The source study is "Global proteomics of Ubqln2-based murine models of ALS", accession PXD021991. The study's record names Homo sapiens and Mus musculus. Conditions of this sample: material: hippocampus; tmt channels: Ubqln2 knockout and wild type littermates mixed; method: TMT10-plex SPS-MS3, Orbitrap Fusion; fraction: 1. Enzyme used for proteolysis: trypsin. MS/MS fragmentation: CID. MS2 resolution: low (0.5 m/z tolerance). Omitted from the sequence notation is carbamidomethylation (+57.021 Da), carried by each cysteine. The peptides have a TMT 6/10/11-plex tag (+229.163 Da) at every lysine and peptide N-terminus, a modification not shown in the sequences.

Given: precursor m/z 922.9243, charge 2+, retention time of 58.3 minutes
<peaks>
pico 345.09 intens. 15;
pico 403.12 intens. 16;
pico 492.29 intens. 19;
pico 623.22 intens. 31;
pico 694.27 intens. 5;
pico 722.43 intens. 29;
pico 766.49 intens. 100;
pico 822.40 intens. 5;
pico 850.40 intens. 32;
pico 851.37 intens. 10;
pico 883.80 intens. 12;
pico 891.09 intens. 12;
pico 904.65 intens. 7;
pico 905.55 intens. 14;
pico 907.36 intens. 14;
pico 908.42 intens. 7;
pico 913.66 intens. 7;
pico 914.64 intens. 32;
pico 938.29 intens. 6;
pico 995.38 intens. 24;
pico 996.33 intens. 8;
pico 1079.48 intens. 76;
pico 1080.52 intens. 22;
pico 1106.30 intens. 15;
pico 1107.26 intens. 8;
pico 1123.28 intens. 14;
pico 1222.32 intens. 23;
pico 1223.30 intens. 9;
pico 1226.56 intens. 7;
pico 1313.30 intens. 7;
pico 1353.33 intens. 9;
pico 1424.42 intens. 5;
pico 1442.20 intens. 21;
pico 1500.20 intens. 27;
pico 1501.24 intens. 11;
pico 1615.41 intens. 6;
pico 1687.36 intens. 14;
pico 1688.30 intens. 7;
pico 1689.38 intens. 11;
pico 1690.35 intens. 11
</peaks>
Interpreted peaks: 345.09 (b1), 403.12 (y4), 492.29 (b2), 623.22 (b3), 694.27 (a4), 722.43 (b4), 766.49 (y7), 822.40 (a5), 850.40 (b5), 851.37 (b5 isotope), 907.36 (b6), 908.42 (b6 isotope), 913.66 (parent-H2O++), 914.64 (parent-NH3++), 938.29 (y9), 995.38 (y10), 996.33 (y10 isotope), 1079.48 (b8), 1080.52 (b8 isotope), 1106.30 (y11-NH3), 1107.26 (y11-NH3 isotope), 1123.28 (y11), 1222.32 (y12), 1223.30 (y12 isotope), 1226.56 (b9), 1313.30 (b10), 1353.33 (y13), 1424.42 (b11-H2O)
Putative IDs:
1. DFMVQGGDFSEGNGR: near certain, 99%
Mods: only the fixed ones
Molecular formula: C75[13C]4H118N21[15N]O27S
Precursor mass error: -1.2 ppm
Explained intensity: 79%
Stretches of unproven order: G7-D8, G12-R15